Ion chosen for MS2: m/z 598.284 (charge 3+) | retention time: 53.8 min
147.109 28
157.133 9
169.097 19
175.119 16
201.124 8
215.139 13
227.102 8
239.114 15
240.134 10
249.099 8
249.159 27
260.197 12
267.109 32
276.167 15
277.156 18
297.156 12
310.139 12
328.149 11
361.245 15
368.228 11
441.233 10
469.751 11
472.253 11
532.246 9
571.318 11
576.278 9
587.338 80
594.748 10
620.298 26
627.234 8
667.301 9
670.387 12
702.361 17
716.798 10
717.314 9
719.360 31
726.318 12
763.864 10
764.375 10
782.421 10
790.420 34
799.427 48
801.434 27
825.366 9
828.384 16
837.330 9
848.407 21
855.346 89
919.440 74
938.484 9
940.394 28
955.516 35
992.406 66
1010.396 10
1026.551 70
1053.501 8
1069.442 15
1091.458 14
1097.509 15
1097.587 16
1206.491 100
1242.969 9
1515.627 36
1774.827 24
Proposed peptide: HEGSESLDHVDPETLK, 99%
Bonds covered: 10 of 15
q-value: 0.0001
Protein: Uncharacterized protein (g.50116, A0A1B6GGK7)
Measured neutral mass: 1791.830 Da
Peak annotations: 260.197 is y2, 361.245 is y3, 587.338 is y5, 702.361 is y6, 801.434 is y7, 938.484 is y8, 469.751 is y8++, 1053.501 is y9, 763.864 is y14++, 828.384 is y15++, 267.109 is b2, 627.234 is b6, 855.346 is b8, 992.406 is b9, 1091.458 is b10, 1206.491 is b11, 716.798 is b13++, 249.099 is b2-H2O, 837.330 is b8-H2O, 594.748 is b11-H2O++, 1515.627 is b14-H2O, 239.114 is a2, 201.124 is int(SL), 215.139 is int(TL), 227.102 is int(PE), 310.139 is int(PET-H2O), 328.149 is int(PET), 441.233 is int(PETL)

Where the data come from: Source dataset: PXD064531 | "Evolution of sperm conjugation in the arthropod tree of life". Sample details: organism: Cuerna striata; material: spermatostyles (pooled from several males); extract: SDS-PAGE gel slice, in-gel tryptic digest; fraction: gel slice 3. The protein sample was treated with trypsin for digestion. MS used: Orbitrap Fusion Lumos.